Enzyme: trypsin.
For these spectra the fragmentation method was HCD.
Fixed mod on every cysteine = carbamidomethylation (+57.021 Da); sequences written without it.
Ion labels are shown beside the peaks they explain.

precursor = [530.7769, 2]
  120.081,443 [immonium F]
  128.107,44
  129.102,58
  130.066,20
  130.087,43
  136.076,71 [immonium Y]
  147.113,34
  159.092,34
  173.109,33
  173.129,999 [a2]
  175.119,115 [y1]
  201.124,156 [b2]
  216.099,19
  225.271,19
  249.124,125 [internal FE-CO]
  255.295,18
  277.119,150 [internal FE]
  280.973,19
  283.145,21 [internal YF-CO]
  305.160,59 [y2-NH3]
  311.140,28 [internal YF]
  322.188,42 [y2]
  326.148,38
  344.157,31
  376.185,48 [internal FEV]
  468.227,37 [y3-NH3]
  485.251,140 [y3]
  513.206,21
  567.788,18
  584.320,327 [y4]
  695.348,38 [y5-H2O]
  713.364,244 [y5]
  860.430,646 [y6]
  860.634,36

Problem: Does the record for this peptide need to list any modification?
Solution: Modifications to report: none.

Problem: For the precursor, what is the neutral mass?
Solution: Computed: 1059.539 Da. Method: (m/z − 1.00728) × 2.

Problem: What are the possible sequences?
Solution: SIFEVYFR - 99%

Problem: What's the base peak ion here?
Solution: The ion at m/z 173.129 is a2, corresponding to the first 2 residues (SI), charge 1+, minus CO.

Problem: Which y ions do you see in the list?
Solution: y1, y2, y3, y4, y5 and y6.